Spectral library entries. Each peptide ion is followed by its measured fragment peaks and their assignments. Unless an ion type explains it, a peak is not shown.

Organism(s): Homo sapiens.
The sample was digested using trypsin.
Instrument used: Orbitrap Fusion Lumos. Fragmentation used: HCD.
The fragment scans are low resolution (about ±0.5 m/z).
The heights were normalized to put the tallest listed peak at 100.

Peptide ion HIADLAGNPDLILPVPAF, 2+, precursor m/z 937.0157
237.15[9] = y(2)+
334.14[100] = y(3)+
522.16[6] = a(5)+
530.18[7] = y(5)+
559.39[11] = b(11)++
621.33[12] = b(6)+
643.30[8] = y(6)+
678.36[8] = b(7)+
739.47[7] = y(7)-NH3+
775.42[11] = b(8)-NH3+
792.38[34] = b(8)+
793.35[17] = b(8)+ iso1
1004.36[22] = b(10)+
1117.52[31] = b(11)+
1213.52[6] = b(12)-NH3+
1230.61[56] = b(12)+
1231.57[20] = b(12)+ iso1
1343.71[44] = b(13)+
1344.74[27] = b(13)+ iso1
1511.82[11] = a(15)+
1539.85[25] = b(15)+
1540.81[25] = b(15)+ iso1
How sure: almost certain